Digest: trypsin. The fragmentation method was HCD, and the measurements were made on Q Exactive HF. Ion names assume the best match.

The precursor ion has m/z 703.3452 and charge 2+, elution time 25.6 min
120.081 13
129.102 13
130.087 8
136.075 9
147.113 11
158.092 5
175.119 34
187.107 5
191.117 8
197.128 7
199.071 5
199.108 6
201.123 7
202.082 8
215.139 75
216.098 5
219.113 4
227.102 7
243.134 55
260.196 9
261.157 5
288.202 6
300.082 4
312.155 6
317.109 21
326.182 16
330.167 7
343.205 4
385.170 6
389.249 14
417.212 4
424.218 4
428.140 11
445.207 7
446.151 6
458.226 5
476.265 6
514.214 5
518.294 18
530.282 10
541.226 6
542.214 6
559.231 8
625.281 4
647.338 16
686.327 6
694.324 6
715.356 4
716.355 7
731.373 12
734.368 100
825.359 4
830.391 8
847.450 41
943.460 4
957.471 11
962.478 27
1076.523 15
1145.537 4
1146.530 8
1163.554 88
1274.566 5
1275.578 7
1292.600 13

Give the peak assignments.
y1 +R 175.119, y2 +I 288.202, y3 +T 389.249, y4 +E 518.294, y5 +E 647.338, y6 +S 734.368, y7 +I 847.450, y8 +D 962.478, y9 +N 1076.523, y10 +S 1163.554, y11 +E 1292.600, b2 +IE 243.134, b3 +S 330.167, b5 +ND 559.231, y1-NH3 158.092, y6-H2O 716.355, y10-H2O 1145.537, y10-NH3 1146.530, y11-NH3 1275.578, b3-H2O 312.155, b5-H2O 541.226, b5-NH3 542.214, a2 215.139, int IS 201.123, int SN 202.082, int SND 317.109, int ESND 446.151

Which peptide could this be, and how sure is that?
IESNDISEETIR, very high, 99%

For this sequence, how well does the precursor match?
The deviation from the calculated m/z of 703.3439 is +1.8 ppm.

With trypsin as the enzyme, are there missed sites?
Missed sites: 0.

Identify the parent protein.
CAP-Gly domain-containing linker protein 2 (CLIP2, Q9UDT6), residues 809 to 820.

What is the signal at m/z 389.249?
The ion observed at m/z 389.249 is y3. It represents the last 3 residues (TIR), charge 1+.